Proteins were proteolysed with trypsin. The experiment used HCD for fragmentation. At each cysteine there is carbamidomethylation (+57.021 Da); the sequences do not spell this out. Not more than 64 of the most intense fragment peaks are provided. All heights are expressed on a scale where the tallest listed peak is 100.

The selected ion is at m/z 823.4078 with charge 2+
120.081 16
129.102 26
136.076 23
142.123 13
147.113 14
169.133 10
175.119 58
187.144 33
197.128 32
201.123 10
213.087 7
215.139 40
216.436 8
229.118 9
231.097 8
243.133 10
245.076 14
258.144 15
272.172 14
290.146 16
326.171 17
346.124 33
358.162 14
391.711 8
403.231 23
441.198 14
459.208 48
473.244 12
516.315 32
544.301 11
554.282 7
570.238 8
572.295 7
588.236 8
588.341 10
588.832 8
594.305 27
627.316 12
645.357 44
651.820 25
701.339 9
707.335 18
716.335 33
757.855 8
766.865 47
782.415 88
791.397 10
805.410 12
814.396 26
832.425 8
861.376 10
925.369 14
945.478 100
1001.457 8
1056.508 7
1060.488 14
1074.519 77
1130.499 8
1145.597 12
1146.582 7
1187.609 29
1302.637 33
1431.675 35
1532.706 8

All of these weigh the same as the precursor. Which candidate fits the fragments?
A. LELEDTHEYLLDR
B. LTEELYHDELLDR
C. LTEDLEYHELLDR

C; LTEDLEYHELLDR.

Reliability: 0.99
Ions assigned: 136.076: immonium Y, 175.119: y1, 187.144: a2, 197.128: b2-18, 201.123: int. DL-28, 213.087: int. TE-18, 215.139: b2, 229.118: int. DL, 231.097: int. TE, 243.133: int. LE, 245.076: int. ED, 290.146: y2, 326.171: b3-18, 346.124: int. TED, 358.162: int. EDL, 391.711: y6^2+, 403.231: y3, 441.198: b4-18, 459.208: b4, 473.244: y7^2+, 516.315: y4, 544.301: a5, 554.282: b5-18, 572.295: b5, 594.305: y9^2+, 645.357: y5, 651.820: y10^2+, 701.339: b6, 707.335: y11-18^2+, 716.335: y11^2+, 757.855: y12-18^2+, 766.865: y12^2+, 782.415: y6, 814.396: p-18^2+, 945.478: y7, 1001.457: b8, 1056.508: y8-18, 1074.519: y8, 1130.499: b9, 1187.609: y9, 1302.637: y10, 1431.675: y11